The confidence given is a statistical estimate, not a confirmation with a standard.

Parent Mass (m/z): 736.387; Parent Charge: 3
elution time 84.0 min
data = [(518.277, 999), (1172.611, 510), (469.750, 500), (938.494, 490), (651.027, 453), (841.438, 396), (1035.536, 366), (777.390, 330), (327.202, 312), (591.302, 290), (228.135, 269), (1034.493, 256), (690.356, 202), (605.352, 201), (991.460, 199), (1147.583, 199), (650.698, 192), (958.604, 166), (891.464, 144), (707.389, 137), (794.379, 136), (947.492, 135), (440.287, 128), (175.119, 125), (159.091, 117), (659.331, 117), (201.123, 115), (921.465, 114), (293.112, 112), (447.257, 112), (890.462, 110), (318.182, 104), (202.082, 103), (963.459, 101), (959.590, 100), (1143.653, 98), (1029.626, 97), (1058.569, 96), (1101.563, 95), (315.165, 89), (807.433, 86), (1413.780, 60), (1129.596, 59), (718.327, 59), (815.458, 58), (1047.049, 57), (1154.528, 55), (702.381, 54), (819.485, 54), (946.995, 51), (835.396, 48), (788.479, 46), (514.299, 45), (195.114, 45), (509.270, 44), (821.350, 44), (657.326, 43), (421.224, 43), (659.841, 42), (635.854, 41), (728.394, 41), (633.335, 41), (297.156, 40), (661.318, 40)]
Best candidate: (+43.01)-ASLENVHPPIAPPPTEIPER (confidence 99%)
Elemental formula: C98H155N27O31; Calculated monoisotopic mass: 2206.1382 Da; Bonds covered: 11 of 19; From protein: E3 ubiquitin-protein ligase Hakai (CBLL1, Q75N03); Position in protein: 200-219; Precursor neutral mass: 2206.139 Da
Peak labels:
| m/z | ion |
|---|---|
| 175.12 | y1 |
| 514.30 | y4 |
| 841.44 | y7 |
| 421.22 | y7++ |
| 938.49 | y8 |
| 469.75 | y8++ |
| 1035.54 | y9 |
| 518.28 | y9++ |
| 1413.78 | y13 |
| 707.39 | y13++ |
| 947.00 | y17++ |
| 1047.05 | y19++ |
| 202.08 | b2 |
| 315.17 | b3 |
| 657.33 | b6 |
| 794.38 | b7 |
| 1101.56 | b10 |
| 1172.61 | b11 |
| 921.47 | y8-NH3 |
| 509.27 | y9-H2O++ |
| 297.16 | b3-H2O |
| 195.11 | int. PP |
| 201.12 | int. SL |

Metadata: The sample was sourced from Homo sapiens. Enzyme: trypsin. Peptide fragmentation: HCD.